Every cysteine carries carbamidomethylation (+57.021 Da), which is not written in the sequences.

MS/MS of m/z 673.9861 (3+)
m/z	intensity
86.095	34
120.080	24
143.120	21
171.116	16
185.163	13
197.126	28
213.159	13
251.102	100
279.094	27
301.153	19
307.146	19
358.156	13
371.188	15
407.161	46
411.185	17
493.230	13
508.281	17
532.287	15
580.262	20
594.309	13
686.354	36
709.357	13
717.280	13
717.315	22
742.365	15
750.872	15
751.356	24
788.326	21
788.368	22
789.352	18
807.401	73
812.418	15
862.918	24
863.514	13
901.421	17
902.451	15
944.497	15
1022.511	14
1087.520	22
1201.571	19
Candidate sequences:
1) DYQLEGLNWLAHSWCK - 99%
Calculated mass: 2018.9309 Da
Intensity explained: 56%
Bond coverage: 11 of 15
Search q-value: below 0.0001
Protein match: Chromodomain-helicase-DNA-binding protein 2 (CHD2, O14647)
Location: 486-501
Neutral mass: 2018.936 Da
Stretches of unproven order: D1-Y2, E5-L7, C15-K16
Fragment ions: 86.095 = immonium L/I | 143.120 = internal-GL-CO | 171.116 = internal-GL | 251.102 = a2 | 279.094 = b2 | 307.146 = y2 | 407.161 = b3 | 493.230 = y3 | 580.262 = y4 | 717.315 = y5 | 750.872 = y12^2 | 788.368 = y6 | 807.401 = y13^2 | 862.918 = y14-NH3^2 | 901.421 = y7 | 1087.520 = y8 | 1201.571 = y9

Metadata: Source organism: Homo sapiens. Sample details: material: induced pluripotent stem cells; strain: 32R1-P32. Proteolysis: trypsin. Mass spectrometer used: TripleTOF 5600.